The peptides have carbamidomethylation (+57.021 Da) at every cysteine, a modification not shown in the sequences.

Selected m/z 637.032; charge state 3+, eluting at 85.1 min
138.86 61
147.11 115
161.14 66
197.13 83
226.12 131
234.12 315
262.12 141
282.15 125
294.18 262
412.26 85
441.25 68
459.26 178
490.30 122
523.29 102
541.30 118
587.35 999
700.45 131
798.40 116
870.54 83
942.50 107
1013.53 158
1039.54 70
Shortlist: {"PQTTLEQLQK(+42.01)LPPVFK": 0.99}
Bonds covered: 9 of 15; Protein match: 3-ketoacyl-CoA thiolase, mitochondrial (ACAA2, P42765); Position in protein: 225-240; Taxon: Homo sapiens; Neutral mass: 1908.074 Da; Residues whose order the peaks leave open: P1-Q2, T3-L5, E6-Q7, L8-Q9, K10-L11
Ions assigned:
138.86 61 n/a
147.11 115 y1
161.14 66 n/a
197.13 83 y3^2+
226.12 131 b2
234.12 315 n/a
262.12 141 n/a
282.15 125 n/a
294.18 262 y2
412.26 85 int LQK(+42.01)
441.25 68 int PPVF
459.26 178 n/a
490.30 122 y4
523.29 102 b5-H2O
541.30 118 b5
587.35 999 y5
700.45 131 n/a
798.40 116 b7
870.54 83 y7
942.50 107 n/a
1013.53 158 n/a
1039.54 70 b9

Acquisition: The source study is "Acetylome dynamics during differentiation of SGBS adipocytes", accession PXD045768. Organism: Homo sapiens. Proteins were subjected to digestion with trypsin. Instrument | Q Exactive HF.